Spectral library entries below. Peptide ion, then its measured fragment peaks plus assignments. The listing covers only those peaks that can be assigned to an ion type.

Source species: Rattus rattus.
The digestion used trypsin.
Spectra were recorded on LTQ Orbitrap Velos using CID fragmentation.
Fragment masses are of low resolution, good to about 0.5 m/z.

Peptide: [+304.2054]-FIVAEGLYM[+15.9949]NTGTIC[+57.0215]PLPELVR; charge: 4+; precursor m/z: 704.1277
```text
[492.47,27%] (y8++)
[565.39,15%] (b2)
[613.45,55%] (y5)
[614.46,15%] (y5 M+1)
[628.16,10%] (y11++)
[735.71,8%] (y13++ or b4)
[780.74,14%] (b11++)
[823.58,100%] (y7)
[824.56,47%] (y7 M+1)
[850.51,9%] (b13-H2O++)
[859.88,18%] (b13++)
[864.73,14%] (b5)
[865.77,10%] (b5 M+1)
[907.36,36%] (b14-H2O++)
[916.27,9%] (b14++)
[921.66,18%] (b6)
[922.65,8%] (b6 M+1)
[983.61,26%] (y8)
[984.62,21%] (y8 M+1)
[996.26,8%] (b15++)
[1034.84,14%] (b7)
```
Probability: 0.99

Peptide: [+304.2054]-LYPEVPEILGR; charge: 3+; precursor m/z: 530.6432
```text
[342.81,60%] (y6++)
[392.41,15%] (y7++)
[454.02,9%] (b5++)
[458.36,9%] (y4)
[502.43,32%] (b6++)
[505.21,32%] (y9++)
[581.48,25%] (b2)
[587.47,10%] (y5)
[684.51,100%] (y6)
[685.64,10%] (y6 M+1)
[789.51,9%] (b4-H2O)
[906.65,32%] (b5)
```
Probability: 0.99